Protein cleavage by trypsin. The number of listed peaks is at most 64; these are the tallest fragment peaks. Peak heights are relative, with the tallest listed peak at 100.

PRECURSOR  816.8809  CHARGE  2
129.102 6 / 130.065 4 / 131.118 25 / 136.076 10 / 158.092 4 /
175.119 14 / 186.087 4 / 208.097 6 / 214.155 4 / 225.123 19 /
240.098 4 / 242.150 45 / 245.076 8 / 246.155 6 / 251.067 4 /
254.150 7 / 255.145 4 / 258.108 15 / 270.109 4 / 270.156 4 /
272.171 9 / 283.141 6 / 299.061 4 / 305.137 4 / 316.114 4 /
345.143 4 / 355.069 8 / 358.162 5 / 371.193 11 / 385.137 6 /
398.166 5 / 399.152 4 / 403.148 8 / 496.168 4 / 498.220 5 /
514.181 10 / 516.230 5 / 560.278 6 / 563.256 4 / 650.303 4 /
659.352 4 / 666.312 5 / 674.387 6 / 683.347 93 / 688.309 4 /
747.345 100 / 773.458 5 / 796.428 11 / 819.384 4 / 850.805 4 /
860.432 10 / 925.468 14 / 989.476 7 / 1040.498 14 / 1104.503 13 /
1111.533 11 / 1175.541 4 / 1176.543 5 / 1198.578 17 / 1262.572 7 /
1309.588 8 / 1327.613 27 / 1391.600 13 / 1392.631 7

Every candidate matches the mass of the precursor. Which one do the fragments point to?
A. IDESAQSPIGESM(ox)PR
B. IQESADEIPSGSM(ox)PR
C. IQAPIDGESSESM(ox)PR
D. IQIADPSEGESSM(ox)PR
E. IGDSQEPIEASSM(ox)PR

Selected: B, IQESADEIPSGSM(ox)PR. In terms of matched b and y ions, the counts are 5 for A, 13 for B, 4 for C, 5 for D and 3 for E.

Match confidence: very strong, 99%
Annotated peaks: 158.092 [y1-NH3]; 175.119 [y1]; 214.155 [a2]; 225.123 [b2-NH3]; 242.150 [b2]; 255.145 [y2-NH3]; 272.171 [y2]; 316.114 [internal ADE]; 345.143 [internal QES]; 358.162 [internal DEI]; 371.193 [b3]; 403.148 [internal ESAD]; 563.256 [y5]; 650.303 [y6]; 683.347 [y7-CH4SO]; 747.345 [y7]; 796.428 [y8-CH4SO]; 860.432 [y8]; 925.468 [y9-CH4SO]; 989.476 [y9]; 1040.498 [y10-CH4SO]; 1104.503 [y10]; 1111.533 [y11-CH4SO]; 1175.541 [y11]; 1176.543 [y11+i]; 1198.578 [y12-CH4SO]; 1262.572 [y12]; 1327.613 [y13-CH4SO]; 1391.600 [y13]